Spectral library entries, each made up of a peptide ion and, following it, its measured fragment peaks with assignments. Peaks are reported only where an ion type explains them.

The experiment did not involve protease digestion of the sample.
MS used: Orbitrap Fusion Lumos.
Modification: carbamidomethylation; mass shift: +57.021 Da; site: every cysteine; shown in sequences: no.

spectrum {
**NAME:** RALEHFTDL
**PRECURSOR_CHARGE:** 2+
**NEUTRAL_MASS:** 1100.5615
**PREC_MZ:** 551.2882
| Mass | height | annotation |
| --- | --- | --- |
| 110.071 | 48 | H immonium |
| 120.081 | 150 | F immonium |
| 132.102 | 13 | y1 |
| 189.086 | 12 | int. TD-CO |
| 217.081 | 67 | int. TD |
| 221.128 | 20 | int. FT-CO |
| 247.128 | 52 | y2 |
| 249.123 | 30 | int. FT |
| 285.134 | 13 | int. HF |
| 341.229 | 20 | b3 |
| 346.139 | 20 | int. FTD-H2O |
| 348.175 | 37 | y3 |
| 364.149 | 28 | int. FTD |
| 442.276 | 19 | a4 |
| 470.271 | 208 | b4 |
| 477.234 | 12 | y4-H2O |
| 501.207 | 12 | int. HFTD |
| 579.335 | 132 | a5 |
| 590.303 | 24 | b5-NH3 |
| 607.330 | 1000 | b5 |
| 632.302 | 27 | y5 |
| 726.403 | 189 | a6 |
| 754.398 | 450 | b6 |
| 827.451 | 46 | a7 |
| 837.436 | 177 | b7-H2O |
| 855.445 | 400 | b7 |
| 952.460 | 214 | b8-H2O |
| 970.472 | 887 | b8 |
| 1101.565 | 774 | prec |
}
Est. probability: 0.99

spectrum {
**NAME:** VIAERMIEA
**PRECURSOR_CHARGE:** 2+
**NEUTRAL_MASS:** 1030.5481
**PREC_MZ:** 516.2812
| Mass | height | annotation |
| --- | --- | --- |
| 185.164 | 339 | a2 |
| 201.086 | 72 | y2-H2O |
| 213.159 | 95 | b2 |
| 530.270 | 13 | int. ERMI |
| 569.338 | 19 | b5 |
| 601.309 | 25 | y5-H2O |
| 619.320 | 31 | y5 |
| 672.386 | 15 | a6 |
| 700.379 | 52 | b6 |
| 730.352 | 118 | y6-H2O |
| 748.363 | 100 | y6 |
| 785.468 | 59 | a7 |
| 801.395 | 28 | y7-H2O |
| 813.462 | 90 | b7 |
| 819.400 | 1000 | y7 |
| 932.484 | 155 | y8 |
| 942.505 | 44 | b8 |
}
Est. probability: 0.99

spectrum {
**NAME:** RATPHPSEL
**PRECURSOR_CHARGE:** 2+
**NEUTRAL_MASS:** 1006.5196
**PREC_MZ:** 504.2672
| Mass | height | annotation |
| --- | --- | --- |
| 110.071 | 22 | H immonium |
| 157.097 | 28 | int. PS-CO |
| 167.081 | 23 | int. PS-H2O |
| 185.091 | 55 | int. PS |
| 217.081 | 40 | int. SE |
| 235.118 | 12 | int. PH |
| 243.133 | 62 | y2-H2O |
| 261.143 | 22 | y2 |
| 296.123 | 74 | int. PSE-H2O |
| 314.133 | 82 | int. PSE |
| 329.192 | 45 | b3 |
| 348.175 | 35 | y3 |
| 408.234 | 10 | b4-H2O |
| 426.243 | 18 | b4 |
| 427.217 | 38 | y4-H2O |
| 445.228 | 291 | y4 |
| 535.308 | 308 | a5 |
| 546.276 | 33 | b5-NH3 |
| 563.303 | 1000 | b5 |
| 660.349 | 34 | b6 |
| 679.339 | 13 | y6 |
| 719.391 | 46 | a7 |
| 729.375 | 128 | b7-H2O |
| 747.387 | 168 | b7 |
| 848.433 | 63 | a8 |
| 858.418 | 156 | b8-H2O |
| 876.430 | 209 | b8 |
| 1007.522 | 532 | prec |
}
Est. probability: 0.99

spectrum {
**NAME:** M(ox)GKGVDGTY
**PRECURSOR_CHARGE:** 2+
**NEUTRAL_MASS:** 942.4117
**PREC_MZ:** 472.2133
| Mass | height | annotation |
| --- | --- | --- |
| 131.081 | 37 | int. GT-CO |
| 136.075 | 590 | Y immonium |
| 159.076 | 25 | int. GT |
| 182.081 | 1000 | y1 |
| 205.063 | 29 | b2 |
| 265.117 | 60 | y2-H2O |
| 269.160 | 33 | b3-CH4SO |
| 274.102 | 30 | int. DGT |
| 283.128 | 160 | y2 |
| 322.138 | 73 | y3-H2O |
| 326.181 | 25 | b4-CH4SO |
| 331.151 | 28 | b7(2+) |
| 333.158 | 59 | b3 |
| 390.179 | 53 | b4 |
| 425.247 | 67 | b5-CH4SO |
| 437.164 | 39 | y4-H2O |
| 461.253 | 72 | a5 |
| 489.247 | 197 | b5 |
| 540.276 | 191 | b6-CH4SO |
| 586.262 | 36 | b6-H2O |
| 593.256 | 49 | y6-H2O |
| 597.298 | 181 | b7-CH4SO |
| 604.274 | 219 | b6 |
| 643.285 | 42 | b7-H2O |
| 661.296 | 289 | b7 |
| 698.345 | 323 | b8-CH4SO |
| 734.352 | 98 | a8 |
| 744.333 | 291 | b8-H2O |
| 762.342 | 356 | b8 |
| 778.371 | 37 | y8-H2O |
| 796.381 | 43 | y8 |
}
Est. probability: 0.99

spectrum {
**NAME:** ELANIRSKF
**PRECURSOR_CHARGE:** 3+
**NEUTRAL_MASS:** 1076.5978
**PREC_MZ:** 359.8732
| Mass | height | annotation |
| --- | --- | --- |
| 120.080 | 1000 | F immonium |
| 166.086 | 343 | y1 |
| 186.087 | 173 | int. AN |
| 215.138 | 286 | a2 |
| 216.133 | 34 | int. SK |
| 225.123 | 60 | b2-H2O |
| 243.133 | 99 | b2 |
| 372.234 | 140 | int. RSK |
| 381.212 | 64 | y3 |
| 384.233 | 50 | int. NIR |
| 455.272 | 71 | int. ANIR |
| 485.317 | 213 | int. IRSK |
| 520.285 | 68 | y4-NH3 |
| 537.313 | 291 | y4 |
| 633.370 | 45 | y5-NH3 |
| 650.396 | 559 | y5 |
| 747.412 | 212 | y6-NH3 |
| 764.439 | 764 | y6 |
| 818.449 | 208 | y7-NH3 |
| 835.474 | 760 | y7 |
}
Est. probability: 0.99

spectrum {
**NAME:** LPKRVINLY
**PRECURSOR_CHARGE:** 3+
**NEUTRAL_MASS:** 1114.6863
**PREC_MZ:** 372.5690
| Mass | height | annotation |
| --- | --- | --- |
| 136.076 | 916 | Y immonium |
| 182.081 | 411 | y1 |
| 183.149 | 34 | a2 |
| 382.255 | 23 | int. PKR |
| 495.339 | 40 | b4 |
| 566.413 | 210 | a5 |
| 576.397 | 52 | b5-H2O |
| 594.413 | 193 | b5 |
| 689.481 | 89 | b6-H2O |
| 707.489 | 44 | b6 |
| 708.449 | 461 | int. PKRVIN |
| 793.539 | 612 | a7 |
| 804.509 | 234 | b7-NH3 |
| 821.534 | 1000 | b7 |
| 917.590 | 31 | b8-NH3 |
}
Est. probability: 0.99